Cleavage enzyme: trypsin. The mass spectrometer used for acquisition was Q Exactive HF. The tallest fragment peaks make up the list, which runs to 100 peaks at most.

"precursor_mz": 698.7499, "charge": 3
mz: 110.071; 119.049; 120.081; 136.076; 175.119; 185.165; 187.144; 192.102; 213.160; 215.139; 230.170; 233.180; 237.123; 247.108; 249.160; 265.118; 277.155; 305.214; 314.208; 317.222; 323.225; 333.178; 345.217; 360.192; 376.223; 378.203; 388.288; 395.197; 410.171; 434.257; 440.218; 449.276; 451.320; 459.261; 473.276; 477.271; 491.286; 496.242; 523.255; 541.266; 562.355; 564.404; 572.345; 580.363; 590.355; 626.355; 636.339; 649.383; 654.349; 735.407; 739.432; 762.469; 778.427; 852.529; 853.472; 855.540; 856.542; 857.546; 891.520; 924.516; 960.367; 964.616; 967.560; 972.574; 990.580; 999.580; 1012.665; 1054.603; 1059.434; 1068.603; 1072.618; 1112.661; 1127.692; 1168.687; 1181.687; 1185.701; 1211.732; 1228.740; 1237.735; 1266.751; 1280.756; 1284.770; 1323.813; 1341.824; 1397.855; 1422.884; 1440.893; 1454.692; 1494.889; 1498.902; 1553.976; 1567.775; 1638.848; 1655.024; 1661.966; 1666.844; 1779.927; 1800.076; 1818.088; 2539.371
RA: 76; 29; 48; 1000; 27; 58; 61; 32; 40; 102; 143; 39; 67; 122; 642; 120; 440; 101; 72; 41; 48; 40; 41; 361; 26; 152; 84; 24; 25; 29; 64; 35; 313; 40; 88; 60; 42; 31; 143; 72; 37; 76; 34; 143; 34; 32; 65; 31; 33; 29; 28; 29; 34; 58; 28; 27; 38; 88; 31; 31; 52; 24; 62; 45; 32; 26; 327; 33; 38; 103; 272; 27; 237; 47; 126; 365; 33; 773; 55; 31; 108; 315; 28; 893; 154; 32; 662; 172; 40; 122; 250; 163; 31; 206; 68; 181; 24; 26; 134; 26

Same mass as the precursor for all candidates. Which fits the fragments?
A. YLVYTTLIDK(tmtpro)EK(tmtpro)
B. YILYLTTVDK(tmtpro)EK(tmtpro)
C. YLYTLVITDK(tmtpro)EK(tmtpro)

YLYTLVITDK(tmtpro)EK(tmtpro), listed as C.

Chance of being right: 99%
Fragment annotation: 451.320: y1 +K(tmtpro), 580.363: y2 +E, 1012.665: y3 +K(tmtpro), 1127.692: y4 +D, 1228.740: y5 +T, 1341.824: y6 +I, 1440.893: y7 +V, 1553.976: y8 +L, 1655.024: y9 +T, 1818.088: y10 +Y, 277.155: b2 +YL, 440.218: b3 +Y, 541.266: b4 +T, 654.349: b5 +L, 562.355: y2-H2O, 1323.813: y6-H2O, 1422.884: y7-H2O, 1800.076: y10-H2O, 523.255: b4-H2O, 636.339: b5-H2O, 735.407: b6-H2O, 249.160: a2, 626.355: a5, 185.165: int(LV-CO), 187.144: int(TL-CO), 213.160: int(LV), 215.139: int(TL), 237.123: int(YT-CO), 247.108: int(YT-H2O), 265.118: int(YT), 314.208: int(TLV), 360.192: int(LYT-H2O), 378.203: int(LYT), 477.271: int(YTLV), 491.286: int(LYTL), 649.383: int(TDK(tmtpro)), 762.469: int(ITDK(tmtpro)), 778.427: int(TDK(tmtpro)E), 136.076: imm(Y), 305.214: tag ion